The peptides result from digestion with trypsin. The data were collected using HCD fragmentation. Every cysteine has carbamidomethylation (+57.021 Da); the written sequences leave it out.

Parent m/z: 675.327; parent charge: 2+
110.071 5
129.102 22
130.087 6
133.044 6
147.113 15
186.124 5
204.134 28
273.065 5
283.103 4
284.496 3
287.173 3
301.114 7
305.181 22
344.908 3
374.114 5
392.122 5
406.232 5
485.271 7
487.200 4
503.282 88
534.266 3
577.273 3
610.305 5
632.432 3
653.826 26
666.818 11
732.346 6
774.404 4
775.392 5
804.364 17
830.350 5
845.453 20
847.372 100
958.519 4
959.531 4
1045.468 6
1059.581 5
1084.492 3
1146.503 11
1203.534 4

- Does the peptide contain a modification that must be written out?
  Yes, the peptide carries carbamylation on the N-terminus.

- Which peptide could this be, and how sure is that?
  [Carbamyl]-SCTLARDPTTGK (confidence 0.99)

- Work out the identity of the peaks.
  129.102: y1-H2O; 130.087: y1-NH3; 133.044: C(cam) immonium; 147.113: y1; 186.124: y2-H2O; 204.134: y2; 273.065: b2-H2O; 287.173: y3-H2O; 305.181: y3; 374.114: b3-H2O; 392.122: b3; 406.232: y4; 485.271: y5-H2O; 487.200: b4-H2O; 503.282: y5; 610.305: y11++; 666.818: precursor-NH3++; 732.346: b6; 774.404: y7; 830.350: b7-NH3; 845.453: y8; 847.372: b7; 958.519: y9; 1045.468: b9; 1059.581: y10; 1146.503: b10; 1203.534: b11

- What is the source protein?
  Poly(U)-binding-splicing factor PUF60 (PUF60, Q9UHX1), residues 254 to 265.